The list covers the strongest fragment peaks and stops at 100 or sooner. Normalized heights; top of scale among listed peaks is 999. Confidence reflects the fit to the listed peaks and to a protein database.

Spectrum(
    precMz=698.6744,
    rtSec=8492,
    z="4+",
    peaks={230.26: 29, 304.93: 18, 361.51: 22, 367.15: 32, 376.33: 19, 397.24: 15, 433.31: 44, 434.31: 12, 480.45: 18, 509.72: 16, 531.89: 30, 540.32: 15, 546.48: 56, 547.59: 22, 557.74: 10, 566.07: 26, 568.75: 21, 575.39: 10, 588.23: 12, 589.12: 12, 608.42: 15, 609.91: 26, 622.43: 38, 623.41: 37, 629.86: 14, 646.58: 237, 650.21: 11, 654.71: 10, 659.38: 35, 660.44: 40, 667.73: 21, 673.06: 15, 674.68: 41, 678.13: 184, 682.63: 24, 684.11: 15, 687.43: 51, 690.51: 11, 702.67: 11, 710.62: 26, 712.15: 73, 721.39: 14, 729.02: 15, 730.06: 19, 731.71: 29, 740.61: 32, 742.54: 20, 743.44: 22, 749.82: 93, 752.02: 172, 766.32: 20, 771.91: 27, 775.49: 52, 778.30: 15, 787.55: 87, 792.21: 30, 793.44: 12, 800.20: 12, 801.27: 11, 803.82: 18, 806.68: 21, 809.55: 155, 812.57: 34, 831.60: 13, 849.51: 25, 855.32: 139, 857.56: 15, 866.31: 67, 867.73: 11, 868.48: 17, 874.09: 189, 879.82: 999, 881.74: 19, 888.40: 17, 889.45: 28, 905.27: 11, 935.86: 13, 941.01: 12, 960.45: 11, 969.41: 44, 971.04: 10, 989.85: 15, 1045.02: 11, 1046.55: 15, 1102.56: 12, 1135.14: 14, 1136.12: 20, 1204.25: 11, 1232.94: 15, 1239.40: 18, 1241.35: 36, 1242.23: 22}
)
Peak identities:
* 433.31 = y(2)
* 546.48 = y(3)
* 659.38 = y(4)
* 566.07 = y(6)++
* 622.43 = y(7)++
* 866.31 = y(11)++
* 367.15 = b(1)
* 710.62 = b(10)++
* 749.82 = b(15)+++
* 787.55 = b(16)+++
* 678.13 = y(8)-H2O++
* 879.82 = b(13)-H2O++ or b(13)-NH3++
* 434.31 = y(2) isotope
* 547.59 = y(3) isotope
Plausible peptides:
1. (tmt)-HLQLAIRNDEELNK(tmt)LLGK(tmt): high, 99%
Mods: a TMT 6/10/11-plex tag on the N-terminus, a TMT 6/10/11-plex tag on K14 and a TMT 6/10/11-plex tag on K18 | Calculated mass: 2790.6688 Da | Precursor mass error: -0.1 ppm | Intensity explained: 42% | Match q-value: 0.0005 | Observed mass: 2790.668 Da | Order not fixed by the main ion series: L2-R7, N8-E10, N13-K14, G17-K18

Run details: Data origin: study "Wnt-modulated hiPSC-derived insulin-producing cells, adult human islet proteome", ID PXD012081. The specimen is from Homo sapiens. Sample conditions: run type: fraction series; material: hiPSC-derived pancreatic endocrine cells and adult pancreatic islets (mixed in TMT pool); extract: basic pH reversed-phase peptide fraction. For digestion, trypsin was used. Mass spectrometer Orbitrap Fusion, fragmentation CID. Fragments were measured at unit resolution, so match them within 0.5 m/z.